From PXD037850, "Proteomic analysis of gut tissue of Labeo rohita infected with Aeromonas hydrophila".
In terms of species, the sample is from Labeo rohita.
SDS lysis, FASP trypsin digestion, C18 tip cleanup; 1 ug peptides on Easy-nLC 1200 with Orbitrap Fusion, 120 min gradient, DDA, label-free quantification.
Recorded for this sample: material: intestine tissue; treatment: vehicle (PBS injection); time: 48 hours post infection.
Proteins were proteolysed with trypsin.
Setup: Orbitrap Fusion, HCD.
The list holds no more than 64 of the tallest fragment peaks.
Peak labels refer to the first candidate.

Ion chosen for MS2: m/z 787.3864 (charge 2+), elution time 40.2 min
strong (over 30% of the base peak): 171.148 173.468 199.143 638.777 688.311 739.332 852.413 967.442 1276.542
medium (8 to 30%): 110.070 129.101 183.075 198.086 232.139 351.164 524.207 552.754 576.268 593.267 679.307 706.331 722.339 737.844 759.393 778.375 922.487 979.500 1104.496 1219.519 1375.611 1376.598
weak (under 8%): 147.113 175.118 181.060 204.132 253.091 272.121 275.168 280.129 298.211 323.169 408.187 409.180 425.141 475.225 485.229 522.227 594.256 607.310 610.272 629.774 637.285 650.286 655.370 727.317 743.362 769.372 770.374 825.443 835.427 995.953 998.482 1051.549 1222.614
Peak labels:
688.311,y12++
199.143,b2
171.148,a2
852.413,y7
967.442,y8
739.332,y6
1276.542,y11
638.777,y11++
1375.611,y12
1104.496,y9
552.754,y9++
737.844,y13++
778.375,precursor-H2O++
722.339,b7
232.139,y2
576.268,y5
679.307,y12-H2O++
1219.519,y10
110.070,imm H
607.310,b6
253.091,internal DH
175.118,y1
298.211,b3
835.427,b8
409.180,internal VGDH
629.774,y11-H2O++
475.225,y4
610.272,y10++
998.482,b9
425.141,internal GDHD
272.121,internal VGD
Best candidate: VVVGDHDIYTNEGR (0.99)
PTMs: none
Error: +3.2 ppm
Explained intensity: 67%
Cleavages seen: 12 of 13
Precursor neutral mass: 1572.758 Da